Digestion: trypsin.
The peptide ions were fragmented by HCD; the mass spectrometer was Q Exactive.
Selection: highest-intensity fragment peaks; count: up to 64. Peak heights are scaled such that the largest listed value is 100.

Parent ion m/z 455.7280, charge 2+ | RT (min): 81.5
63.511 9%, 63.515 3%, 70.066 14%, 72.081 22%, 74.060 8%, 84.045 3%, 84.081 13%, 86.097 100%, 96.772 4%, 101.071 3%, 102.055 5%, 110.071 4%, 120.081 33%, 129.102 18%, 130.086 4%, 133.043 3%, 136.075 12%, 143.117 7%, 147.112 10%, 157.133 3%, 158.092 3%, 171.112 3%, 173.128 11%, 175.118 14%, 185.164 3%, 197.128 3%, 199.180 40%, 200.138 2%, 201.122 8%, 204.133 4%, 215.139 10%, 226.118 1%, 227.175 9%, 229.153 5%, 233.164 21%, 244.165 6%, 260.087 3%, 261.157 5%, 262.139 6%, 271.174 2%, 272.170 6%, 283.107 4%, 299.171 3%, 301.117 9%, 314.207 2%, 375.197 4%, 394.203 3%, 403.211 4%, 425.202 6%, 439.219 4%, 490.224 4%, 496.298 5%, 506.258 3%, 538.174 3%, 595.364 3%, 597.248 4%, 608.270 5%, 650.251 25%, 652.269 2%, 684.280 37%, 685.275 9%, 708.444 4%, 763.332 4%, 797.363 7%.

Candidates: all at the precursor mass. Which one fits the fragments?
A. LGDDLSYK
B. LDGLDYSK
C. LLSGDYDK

It is C, LLSGDYDK. Totals of matched b and y ions: 3 for A, 2 for B and 8 for C.

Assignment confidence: 99%
Labelled peaks:
m/z 147.112: y(1)+
m/z 262.139: y(2)+
m/z 425.202: y(3)+
m/z 597.248: y(5)+
m/z 684.280: y(6)+
m/z 797.363: y(7)+
m/z 227.175: b(2)+
m/z 314.207: b(3)+
m/z 129.102: y(1)-H2O+
m/z 130.086: y(1)-NH3+
m/z 199.180: a(2)+
m/z 260.087: int. SGD
m/z 84.081: imm K-NH3
m/z 86.097: imm L/I
m/z 136.075: imm Y